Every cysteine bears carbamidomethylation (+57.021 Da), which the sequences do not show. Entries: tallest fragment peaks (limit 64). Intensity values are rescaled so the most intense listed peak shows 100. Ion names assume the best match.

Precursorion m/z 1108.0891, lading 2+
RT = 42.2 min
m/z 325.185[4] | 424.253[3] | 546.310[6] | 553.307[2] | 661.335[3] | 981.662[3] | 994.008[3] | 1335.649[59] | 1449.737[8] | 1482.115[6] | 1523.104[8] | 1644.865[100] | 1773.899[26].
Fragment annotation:
546.310,y5
661.335,y6 +D
1335.649,y12
1644.865,y15 +PVL
1773.899,y16 +E
325.185,b4-H2O
424.253,b5-H2O
553.307,b6-H2O
Candidate sequences:
1) AALSVEPVLPSFTEIDSGNLR (0.90)
Elemental formula: C98H159N25O33; Precursor error: +4.7 ppm; Cleavages seen: 5 of 20; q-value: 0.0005; Stretches of unproven order: A1-V5, P7-L9, P10-I15, S17-R21

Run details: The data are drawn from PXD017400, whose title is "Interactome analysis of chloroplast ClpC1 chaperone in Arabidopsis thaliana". Origin (species): Arabidopsis thaliana. Protease used: trypsin. Source instrument: Q Exactive.